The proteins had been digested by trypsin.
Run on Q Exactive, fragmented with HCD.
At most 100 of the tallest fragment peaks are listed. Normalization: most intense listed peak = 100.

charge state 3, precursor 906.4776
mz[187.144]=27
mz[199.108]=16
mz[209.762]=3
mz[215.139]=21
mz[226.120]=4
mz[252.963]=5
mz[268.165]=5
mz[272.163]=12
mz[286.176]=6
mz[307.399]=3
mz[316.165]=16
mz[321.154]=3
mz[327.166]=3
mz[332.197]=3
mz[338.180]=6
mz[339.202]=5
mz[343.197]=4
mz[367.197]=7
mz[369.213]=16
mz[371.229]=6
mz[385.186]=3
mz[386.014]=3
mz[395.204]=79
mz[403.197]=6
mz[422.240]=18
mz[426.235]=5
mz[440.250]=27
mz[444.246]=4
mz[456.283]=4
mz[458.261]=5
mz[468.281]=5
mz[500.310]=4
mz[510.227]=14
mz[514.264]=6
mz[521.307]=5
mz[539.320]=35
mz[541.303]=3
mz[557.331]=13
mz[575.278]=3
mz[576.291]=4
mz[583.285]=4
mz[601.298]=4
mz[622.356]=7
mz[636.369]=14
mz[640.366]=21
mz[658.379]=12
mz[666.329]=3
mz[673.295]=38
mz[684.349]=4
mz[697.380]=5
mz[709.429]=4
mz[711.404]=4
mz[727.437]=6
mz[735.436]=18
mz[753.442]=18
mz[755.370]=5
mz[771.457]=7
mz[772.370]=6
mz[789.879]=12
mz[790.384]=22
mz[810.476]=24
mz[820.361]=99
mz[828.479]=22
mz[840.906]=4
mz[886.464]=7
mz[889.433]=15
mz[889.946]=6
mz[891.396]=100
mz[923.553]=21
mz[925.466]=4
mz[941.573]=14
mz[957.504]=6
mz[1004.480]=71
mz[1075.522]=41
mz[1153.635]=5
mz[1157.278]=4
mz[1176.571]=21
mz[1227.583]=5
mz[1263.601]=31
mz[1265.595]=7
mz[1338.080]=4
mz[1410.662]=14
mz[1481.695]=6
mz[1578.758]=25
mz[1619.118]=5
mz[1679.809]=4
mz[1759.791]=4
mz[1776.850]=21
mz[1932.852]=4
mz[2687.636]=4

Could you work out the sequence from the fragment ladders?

Converting the precursor at m/z 906.4776 (3+) to neutral mass gives 2716.411 Da.

y ladder as read from the C-terminus, with water plus a proton (19.018) as the base:
y2 338.180: +319.162 = a gap that fits R + Y (order open)
y3 395.204: +57.024 = G
y4 510.227: +115.023 = D
y5 673.295: +163.068 = Y
y6 820.361: +147.066 = F
y7 891.396: +71.035 = A
y8 1004.480: +113.084 = L/I
y9 1075.522: +71.042 = A
y10 1176.571: +101.049 = T
y11 1263.601: +87.030 = S
y12 1410.662: +147.061 = F
y13 1481.695: +71.033 = A
y14 1578.758: +97.063 = P
y15 1679.809: +101.051 = T
y16 1776.850: +97.041 = P
The whole peptide (MH+) lies 940.57 above the last y ion, matching residues left unassigned

The b series is read from the N-terminus and starts from a proton (1.007):
b2 215.139: +214.132 = a gap that fits L/I + T (order open)
b3 286.176: +71.037 = A
b5 458.261: +172.085 = a gap that fits A + T (order open)
b6 557.331: +99.070 = V
b7 658.379: +101.048 = T
b8 771.457: +113.078 = L/I
b9 828.479: +57.022 = G
b10 941.573: +113.094 = L/I

Together the steps give <214.132>A<172.085>VTLGLPTPAFSTALAFYDG<319.162>, with each open stretch written as its mass. L = Leu or Ile.

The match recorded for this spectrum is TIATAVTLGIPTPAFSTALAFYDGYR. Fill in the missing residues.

214.132: TI, 214.132 by calculation
172.085: TA, 172.085 by calculation
319.162: YR, 319.164 by calculation
Whole peptide: calculated 2716.411 Da, measured 2716.411.

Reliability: 0.99
Annotated peaks: 338.180 [y2] | 395.204 [y3] | 510.227 [y4] | 673.295 [y5] | 820.361 [y6] | 891.396 [y7] | 1004.480 [y8] | 1075.522 [y9] | 1176.571 [y10] | 1263.601 [y11] | 1410.662 [y12] | 1481.695 [y13] | 1578.758 [y14] | 789.879 [y14++] | 1679.809 [y15] | 1776.850 [y16] | 215.139 [b2] | 286.176 [b3] | 458.261 [b5] | 557.331 [b6] | 658.379 [b7] | 771.457 [b8] | 828.479 [b9] | 941.573 [b10] | 321.154 [y2-NH3] | 268.165 [b3-H2O] | 369.213 [b4-H2O] | 440.250 [b5-H2O] | 539.320 [b6-H2O] | 640.366 [b7-H2O] | 753.442 [b8-H2O] | 810.476 [b9-H2O] | 923.553 [b10-H2O] | 187.144 [a2] | 199.108 [internal PT] | 272.163 [internal TAV] | 316.165 [internal PAF] | 332.197 [internal LAF] | 343.197 [internal ATAV] | 367.197 [internal PTPA] | 371.229 [internal VTLG] | 403.197 [internal PAFS] | 514.264 [internal PTPAF] | 575.278 [internal PAFSTA] | 601.298 [internal PTPAFS] | 790.384 [y14++ isotope]